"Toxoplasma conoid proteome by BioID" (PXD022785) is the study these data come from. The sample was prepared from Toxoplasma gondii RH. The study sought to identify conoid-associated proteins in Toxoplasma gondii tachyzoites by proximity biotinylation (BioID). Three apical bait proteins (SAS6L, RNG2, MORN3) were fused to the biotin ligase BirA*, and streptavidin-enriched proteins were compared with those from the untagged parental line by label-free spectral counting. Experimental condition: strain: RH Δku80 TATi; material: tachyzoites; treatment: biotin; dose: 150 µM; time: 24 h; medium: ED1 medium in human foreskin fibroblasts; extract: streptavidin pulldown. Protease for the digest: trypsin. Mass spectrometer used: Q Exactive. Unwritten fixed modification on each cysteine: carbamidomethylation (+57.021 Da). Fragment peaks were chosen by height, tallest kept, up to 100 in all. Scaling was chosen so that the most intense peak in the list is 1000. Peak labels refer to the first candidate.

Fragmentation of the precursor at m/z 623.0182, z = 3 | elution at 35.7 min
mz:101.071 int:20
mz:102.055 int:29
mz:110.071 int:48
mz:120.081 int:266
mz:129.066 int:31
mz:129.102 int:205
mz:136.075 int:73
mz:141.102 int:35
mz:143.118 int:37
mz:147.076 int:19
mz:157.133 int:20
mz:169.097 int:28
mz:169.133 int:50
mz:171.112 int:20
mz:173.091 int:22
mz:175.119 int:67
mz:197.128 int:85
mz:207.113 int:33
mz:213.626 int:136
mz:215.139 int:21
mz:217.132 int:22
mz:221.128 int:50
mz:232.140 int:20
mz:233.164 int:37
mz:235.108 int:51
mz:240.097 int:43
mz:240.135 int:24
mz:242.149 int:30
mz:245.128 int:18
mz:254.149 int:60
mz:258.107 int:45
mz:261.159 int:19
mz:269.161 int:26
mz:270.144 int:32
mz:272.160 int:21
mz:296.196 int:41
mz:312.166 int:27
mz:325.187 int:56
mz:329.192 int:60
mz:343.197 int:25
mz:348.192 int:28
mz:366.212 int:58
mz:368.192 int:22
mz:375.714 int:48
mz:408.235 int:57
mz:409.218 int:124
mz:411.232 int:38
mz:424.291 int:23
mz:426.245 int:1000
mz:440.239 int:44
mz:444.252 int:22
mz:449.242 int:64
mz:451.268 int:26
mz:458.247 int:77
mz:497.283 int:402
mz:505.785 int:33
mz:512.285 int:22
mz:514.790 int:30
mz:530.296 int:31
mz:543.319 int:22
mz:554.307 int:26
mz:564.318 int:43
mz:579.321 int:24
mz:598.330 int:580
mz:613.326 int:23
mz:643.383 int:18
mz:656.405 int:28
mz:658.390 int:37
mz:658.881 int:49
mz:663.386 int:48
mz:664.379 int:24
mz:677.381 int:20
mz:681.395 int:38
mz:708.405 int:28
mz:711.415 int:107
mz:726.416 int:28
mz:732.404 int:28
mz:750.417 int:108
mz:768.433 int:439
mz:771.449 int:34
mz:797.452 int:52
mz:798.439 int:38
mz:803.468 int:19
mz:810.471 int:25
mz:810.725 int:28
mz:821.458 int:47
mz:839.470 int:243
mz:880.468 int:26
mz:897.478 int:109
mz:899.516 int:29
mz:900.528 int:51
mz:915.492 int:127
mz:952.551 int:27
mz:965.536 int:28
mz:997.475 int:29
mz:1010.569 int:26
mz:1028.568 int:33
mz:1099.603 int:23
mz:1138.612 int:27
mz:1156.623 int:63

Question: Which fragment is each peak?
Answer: y1 +R 175.119 | y2 +G 232.140 | y3 +P 329.192 | y4 +P 426.245 | y4^2 213.626 | y5 +A 497.283 | y6 +T 598.330 | y7 +L 711.415 | y9 +AG 839.470 | y10 +I 952.551 | b2 +EQ 258.107 | b6 681.395 | b7 +S 768.433 | b8 +F 915.492 | b8^2 458.247 | b9 +I 1028.568 | b9^2 514.790 | b10 +A 1099.603 | b11 +G 1156.623 | y3-NH3 312.166 | y4-H2O 408.235 | y4-NH3 409.218 | y9-H2O 821.458 | y9-H2O^2 411.232 | b2-H2O 240.097 | b3-H2O 368.192 | b5-H2O 564.318 | b6-H2O 663.386 | b7-H2O 750.417 | b7-H2O^2 375.714 | b8-H2O 897.478 | b8-H2O^2 449.242 | b9-H2O 1010.569 | b9-H2O^2 505.785 | b11-H2O 1138.612 | b13-NH3^2 677.381 | a1 102.055 | int AG 129.066 | int AP-CO 141.102 | int GL-CO 143.118 | int AP 169.097 | int PV-CO 169.133 | int GL 171.112 | int TA 173.091 | int PV 197.128 | int SF-CO 207.113 | int LT 215.139 | int FI-CO 233.164 | int SF 235.108 | int IAG 242.149 | int GLT-H2O 254.149 | int FI 261.159 | int TAP 270.144 | int GLT 272.160 | int PVV 296.196 | int AGLT 343.197 | int SFI 348.192 | int KPVV 424.291 | int PVVSF 530.296 | int PVVSFI 643.383 | Imm-Q 101.071 | Imm-F 120.081

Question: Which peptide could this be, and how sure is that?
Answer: EQKPVVSFIAGLTAPPGR
Confidence: very high, 99%

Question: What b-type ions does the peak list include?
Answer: b2, b6, b7, b8, b9, b10 and b11.